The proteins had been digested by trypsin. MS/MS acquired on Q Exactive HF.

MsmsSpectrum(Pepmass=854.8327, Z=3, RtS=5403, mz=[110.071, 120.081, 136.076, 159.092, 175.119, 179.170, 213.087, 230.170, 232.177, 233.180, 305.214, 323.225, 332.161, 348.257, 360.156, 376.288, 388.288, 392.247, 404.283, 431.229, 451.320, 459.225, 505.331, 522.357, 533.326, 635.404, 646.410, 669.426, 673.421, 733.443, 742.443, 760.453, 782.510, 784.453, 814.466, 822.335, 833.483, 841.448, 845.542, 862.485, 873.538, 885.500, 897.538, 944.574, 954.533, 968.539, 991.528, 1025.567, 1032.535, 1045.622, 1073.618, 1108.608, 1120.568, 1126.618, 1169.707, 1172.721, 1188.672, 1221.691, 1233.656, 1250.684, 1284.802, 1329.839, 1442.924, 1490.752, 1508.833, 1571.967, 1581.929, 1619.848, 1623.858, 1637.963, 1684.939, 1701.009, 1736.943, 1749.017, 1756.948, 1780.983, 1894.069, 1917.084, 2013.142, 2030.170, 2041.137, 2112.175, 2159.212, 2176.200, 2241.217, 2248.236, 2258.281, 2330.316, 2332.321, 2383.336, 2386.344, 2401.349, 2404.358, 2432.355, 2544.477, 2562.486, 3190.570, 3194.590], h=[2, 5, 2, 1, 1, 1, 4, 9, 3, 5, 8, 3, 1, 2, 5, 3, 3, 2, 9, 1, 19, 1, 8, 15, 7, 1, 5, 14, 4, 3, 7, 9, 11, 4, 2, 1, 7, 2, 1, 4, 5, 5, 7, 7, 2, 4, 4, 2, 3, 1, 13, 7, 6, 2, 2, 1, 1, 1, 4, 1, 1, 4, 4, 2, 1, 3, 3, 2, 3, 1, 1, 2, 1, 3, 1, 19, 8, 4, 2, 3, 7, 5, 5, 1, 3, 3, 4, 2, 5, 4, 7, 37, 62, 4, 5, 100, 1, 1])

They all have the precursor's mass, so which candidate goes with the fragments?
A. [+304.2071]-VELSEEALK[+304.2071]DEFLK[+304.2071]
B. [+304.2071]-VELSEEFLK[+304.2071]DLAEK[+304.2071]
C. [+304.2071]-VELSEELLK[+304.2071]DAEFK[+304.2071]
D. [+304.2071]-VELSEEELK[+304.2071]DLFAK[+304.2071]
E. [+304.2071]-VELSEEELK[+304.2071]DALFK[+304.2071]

Selected: D, [+304.2071]-VELSEEELK[+304.2071]DLFAK[+304.2071].

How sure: 99%
Assigned peaks:
m/z 2562.486: parent
m/z 1780.983: b10
m/z 451.320: y1
m/z 522.357: y2
m/z 669.426: y3
m/z 782.510: y4
m/z 404.283: b1
m/z 505.331: a2
m/z 305.214: whole tag
m/z 1894.069: b11
m/z 897.538: y5
m/z 833.483: b9++
m/z 533.326: b2
m/z 2041.137: b12
m/z 1120.568: b7
m/z 2112.175: b13
m/z 2159.212: y13
m/z 646.410: b3
m/z 120.081: imm F
m/z 1329.839: y6
m/z 1442.924: y7
m/z 991.528: b6
m/z 862.485: b5
m/z 1917.084: y11
m/z 1233.656: b8
m/z 376.288: a1
m/z 2030.170: y12
m/z 733.443: b4
m/z 1571.967: y8
m/z 2013.142: y12-NH3
m/z 1701.009: y9